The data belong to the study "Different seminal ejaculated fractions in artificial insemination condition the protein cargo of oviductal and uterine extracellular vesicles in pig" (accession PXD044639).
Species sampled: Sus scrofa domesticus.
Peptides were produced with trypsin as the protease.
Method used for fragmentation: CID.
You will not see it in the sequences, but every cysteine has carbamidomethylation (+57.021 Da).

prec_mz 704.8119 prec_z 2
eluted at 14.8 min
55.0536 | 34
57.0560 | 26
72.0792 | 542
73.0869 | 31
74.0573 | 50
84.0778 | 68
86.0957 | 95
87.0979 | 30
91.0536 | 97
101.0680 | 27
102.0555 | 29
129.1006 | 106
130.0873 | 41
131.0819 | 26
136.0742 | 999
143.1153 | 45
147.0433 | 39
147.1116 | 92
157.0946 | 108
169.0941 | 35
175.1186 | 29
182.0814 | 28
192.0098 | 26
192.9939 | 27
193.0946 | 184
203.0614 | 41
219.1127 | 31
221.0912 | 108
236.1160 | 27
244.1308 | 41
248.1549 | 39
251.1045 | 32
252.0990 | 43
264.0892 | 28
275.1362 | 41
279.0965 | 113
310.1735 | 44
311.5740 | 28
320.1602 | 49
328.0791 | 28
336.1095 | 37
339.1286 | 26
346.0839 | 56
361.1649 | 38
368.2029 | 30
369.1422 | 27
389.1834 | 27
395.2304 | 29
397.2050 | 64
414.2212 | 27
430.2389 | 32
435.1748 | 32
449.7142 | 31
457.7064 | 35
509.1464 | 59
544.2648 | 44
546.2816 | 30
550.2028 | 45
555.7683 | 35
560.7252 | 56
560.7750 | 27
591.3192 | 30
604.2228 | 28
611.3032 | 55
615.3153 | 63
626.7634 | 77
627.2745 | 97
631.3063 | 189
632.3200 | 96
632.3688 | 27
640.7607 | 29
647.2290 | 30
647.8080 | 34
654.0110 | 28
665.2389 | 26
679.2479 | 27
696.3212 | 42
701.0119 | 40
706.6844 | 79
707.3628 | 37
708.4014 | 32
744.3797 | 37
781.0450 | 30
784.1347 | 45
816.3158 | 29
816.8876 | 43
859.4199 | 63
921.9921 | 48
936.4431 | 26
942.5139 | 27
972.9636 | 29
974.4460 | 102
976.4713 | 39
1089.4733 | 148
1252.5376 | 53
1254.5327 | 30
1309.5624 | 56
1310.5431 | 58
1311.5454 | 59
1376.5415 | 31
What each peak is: 72.0792 [imm V], 86.0957 [imm L/I], 129.1006 [a2], 130.0873 [y1-NH3], 136.0742 [imm Y], 147.1116 [y1], 157.0946 [b2], 193.0946 [int(GY-CO)], 221.0912 [int(GY)], 279.0965 [int(YD)], 310.1735 [y2], 320.1602 [b3], 346.0839 [int(DDD)], 397.2050 [y3], 509.1464 [int(YDDD)], 626.7634 [y10²⁺], 631.3063 [y5], 647.2290 [b6-H2O], 665.2389 [b6], 744.3797 [y6], 859.4199 [y7], 974.4460 [y8], 1089.4733 [y9], 1252.5376 [y10], 1309.5624 [y11]
Putative peptide: VGYDDDISFSYK
Assignment confidence: near certain
Modifications: none | Calculated mass: 1407.6194 Da | Precursor error: -7.2 ppm | Matched intensity: 54% | Bonds covered: 10 of 11 | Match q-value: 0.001 | Termini: one end was not made by the enzyme | Order not fixed by the main ion series: S8-F9